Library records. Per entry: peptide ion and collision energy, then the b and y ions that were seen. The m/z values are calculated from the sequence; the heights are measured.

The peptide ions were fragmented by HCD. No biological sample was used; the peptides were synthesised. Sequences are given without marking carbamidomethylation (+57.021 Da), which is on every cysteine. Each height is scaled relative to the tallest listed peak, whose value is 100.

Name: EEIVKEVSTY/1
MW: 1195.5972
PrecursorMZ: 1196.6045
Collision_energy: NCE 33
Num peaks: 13
259.092 71 b2+
283.129 2 y2+
372.177 100 b3+
471.245 35 b4+
598.272 2 y5+
599.340 12 b5+
726.367 39 y6+
728.383 99 b6+
825.435 10 y7+
827.451 49 b7+
914.483 10 b8+
938.519 2 y8+
1015.531 5 b9+

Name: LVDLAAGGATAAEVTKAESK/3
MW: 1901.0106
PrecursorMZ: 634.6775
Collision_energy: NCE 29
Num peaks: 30
147.113 15 y1+
213.160 49 b2+
234.145 20 y2+
328.187 79 b3+
363.187 6 y3+
434.225 14 y4+
441.271 7 b4+
481.761 3 y9++
512.308 6 b5+
517.280 5 y10++
562.320 10 y5+
567.804 10 y11++
583.345 4 b6+
603.322 7 y12++
631.833 18 y13++
660.344 61 y14++
663.367 19 y6+
695.862 92 y15++
731.381 84 y16++
762.436 16 y7+
845.436 100 y18++
891.478 21 y8+
894.971 10 y19++
962.515 30 y9+
1033.552 23 y10+
1134.600 26 y11+
1205.637 5 y12+
1262.659 7 y13+
1319.680 17 y14+
1390.717 6 y15+

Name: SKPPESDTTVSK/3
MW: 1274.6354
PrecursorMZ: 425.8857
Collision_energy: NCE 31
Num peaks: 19
147.113 100 y1+
157.097 7 b3++
216.134 49 b2+
234.145 52 y2+
270.145 8 b5++
313.187 11 b3+
333.213 22 y3+
410.240 5 b4+
434.261 17 y4+
482.235 19 y9++
521.756 27 b10++
530.761 39 y10++
535.309 37 y5+
539.282 12 b5+
594.809 4 y11++
650.336 22 y6+
737.368 33 y7+
741.341 4 b7+
963.463 7 y9+

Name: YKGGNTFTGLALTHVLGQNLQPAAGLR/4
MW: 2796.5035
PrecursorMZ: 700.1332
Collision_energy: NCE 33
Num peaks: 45
136.074 3 immonium Y
175.119 3 y1+
288.203 1 y2+
292.166 4 b2+
292.679 17 y6++
345.224 3 y3+
349.187 1 b3+
406.208 1 b4+
416.262 6 y4+
435.211 1 b8++
463.722 1 b9++
470.272 1 y9++
487.299 7 y5+
520.251 1 b5+
520.264 1 b10++
555.783 1 b11++
577.646 1 b17+++
584.352 100 y6+
612.325 1 b12++
620.332 1 b18+++
621.299 2 b6+
658.346 1 b19+++
662.848 1 b13++
696.041 1 b20+++
712.410 11 y7+
731.378 4 b14++
768.367 2 b7+
780.912 6 b15++
825.494 1 y8+
837.443 5 b25+++
837.454 5 b16++
865.965 3 b17++
869.415 1 b8+
926.437 2 b9+
929.994 8 b18++
939.537 1 y9+
987.016 15 b19++
1039.521 1 b10+
1043.558 3 b20++
1107.587 1 b21++
1110.558 1 b11+
1223.642 1 b12+
1324.690 1 b13+
1461.749 1 b14+
1560.817 1 b15+

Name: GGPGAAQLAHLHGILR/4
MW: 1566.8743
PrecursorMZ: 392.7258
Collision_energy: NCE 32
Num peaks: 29
115.050 13 b2+
175.119 29 y1+
212.103 6 b3+
269.124 2 b4+
282.508 8 y7+++
288.203 27 y2+
298.187 13 y5++
306.187 5 y8+++
340.162 5 b5+
343.882 2 y9+++
354.729 10 y6++
401.287 6 y3+
410.247 3 y11+++
411.199 3 b6+
423.259 59 y7++
452.933 2 y13+++
458.309 62 y4+
458.777 62 y8++
485.284 4 y14+++
515.319 44 y9++
579.349 10 y10++
595.367 100 y5+
614.867 21 y11++
650.386 3 y12++
678.897 11 y13++
708.452 62 y6+
845.510 21 y7+
916.548 13 y8+
1029.632 7 y9+

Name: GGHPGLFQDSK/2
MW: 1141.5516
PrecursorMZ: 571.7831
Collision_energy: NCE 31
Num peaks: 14
147.113 12 y1+
234.145 32 y2+
252.109 82 b3+
349.172 9 y3+
446.232 12 y8++
477.230 4 y4+
514.762 14 y9++
519.267 6 b6+
624.299 8 y5+
666.336 5 b7+
794.394 12 b8+
794.404 12 y7+
891.457 100 y8+
909.421 15 b9+

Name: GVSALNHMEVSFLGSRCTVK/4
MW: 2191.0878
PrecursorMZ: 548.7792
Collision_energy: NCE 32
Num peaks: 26
147.113 36 y1+
157.097 27 b2+
244.129 5 b3+
315.166 4 b4+
347.229 4 y3+
460.753 3 y8++
505.255 3 y13+++
534.287 7 y9++
542.293 7 b6+
550.941 11 y14+++
577.803 6 y10++
588.956 15 y15+++
626.650 23 y16+++
650.329 22 y17+++
679.340 100 y18+++
679.352 100 b7+
691.858 14 y12++
750.393 4 y6+
757.379 27 y13++
807.414 17 y7+
810.393 3 b8+
825.908 19 y14++
882.930 14 y15++
920.498 4 y8+
923.440 5 b17++
939.472 7 y16++

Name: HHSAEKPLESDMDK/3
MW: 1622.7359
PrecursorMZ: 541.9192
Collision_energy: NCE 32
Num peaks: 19
147.113 42 y1+
262.140 29 y2+
275.125 99 b2+
362.157 12 b3+
393.180 33 y3+
394.196 12 b7++
467.713 67 y8++
531.760 14 y9++
562.237 49 b5+
595.239 28 y5+
616.289 21 b11++
675.316 52 y12++
690.332 28 b6+
724.282 58 y6+
739.322 13 b13++
743.846 37 y13++
837.366 51 y7+
934.419 100 y8+
1262.593 7 y11+

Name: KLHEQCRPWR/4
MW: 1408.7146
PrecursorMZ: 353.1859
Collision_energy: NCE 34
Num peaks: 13
175.119 100 y1+
229.629 5 y3++
242.186 3 b2+
307.680 7 y4++
361.198 8 y2+
379.245 3 b3+
387.695 34 y5++
390.186 99 y8+++
427.880 20 y9+++
451.724 31 y6++
458.251 43 y3+
516.246 98 y7++
584.775 34 y8++

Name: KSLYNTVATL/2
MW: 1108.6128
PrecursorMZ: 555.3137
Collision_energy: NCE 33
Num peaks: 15
132.102 56 y1+
216.134 4 b2+
233.150 100 y2+
303.666 2 b5++
304.187 6 y3+
329.218 7 b3+
354.190 11 b6++
403.724 5 b7++
489.766 3 b9++
492.282 9 b4+
606.325 15 b5+
707.372 60 b6+
806.441 47 b7+
877.478 54 b8+
978.525 15 b9+